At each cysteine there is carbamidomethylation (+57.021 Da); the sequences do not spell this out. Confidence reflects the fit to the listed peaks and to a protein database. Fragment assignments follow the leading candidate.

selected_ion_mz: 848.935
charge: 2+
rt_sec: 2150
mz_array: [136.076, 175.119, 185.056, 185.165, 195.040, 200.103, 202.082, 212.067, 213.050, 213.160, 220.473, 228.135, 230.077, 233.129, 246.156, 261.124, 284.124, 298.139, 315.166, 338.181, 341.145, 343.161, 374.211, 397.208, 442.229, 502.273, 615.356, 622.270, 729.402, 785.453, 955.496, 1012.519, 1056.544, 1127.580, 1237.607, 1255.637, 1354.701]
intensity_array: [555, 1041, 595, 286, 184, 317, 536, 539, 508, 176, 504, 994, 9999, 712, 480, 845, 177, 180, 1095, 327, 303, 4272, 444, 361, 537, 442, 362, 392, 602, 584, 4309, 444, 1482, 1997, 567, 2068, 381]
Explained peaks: 175.119 [y1 +R], 246.156 [y2 +A], 374.211 [y3 +Q], 502.273 [y4 +Q], 615.356 [y5 +I], 729.402 [y6 +N], 955.496 [y8 +PE], 1056.544 [y9 +T], 1127.580 [y10 +A], 1255.637 [y11 +Q], 1354.701 [y12 +V], 230.077 [b2 +DN], 343.161 [b3 +L], 442.229 [b4 +V], 212.067 [b2-H2O], 213.050 [b2-NH3], 202.082 [a2], 315.166 [a3], 185.165 [internal LV-CO], 200.103 [internal QA], 213.160 [internal LV], 228.135 [internal NL], 341.145 [internal PEN]
First choice: DNLVQATPENIQQAR
Confidence: high, 99%
Elemental formula: C70H117N23O26; Explained intensity: 84%; Cleavages seen: 12 of 14; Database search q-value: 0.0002; From protein: Inter-alpha-trypsin inhibitor heavy chain H3 (ITIH3, F7AE68); Location: 327-341; Precursor neutral mass: 1695.855 Da; Stretches of unproven order: D1-N2, P8-E9

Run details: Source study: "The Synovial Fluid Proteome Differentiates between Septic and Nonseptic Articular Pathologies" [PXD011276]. Sample organism: Equus caballus. Sample conditions: material: synovial fluid; health: healthy; collection: post mortem, abattoir; extract: ProteoMiner low-abundance protein enrichment, on-bead tryptic digest. The protease here was trypsin. Instrument used: Q Exactive.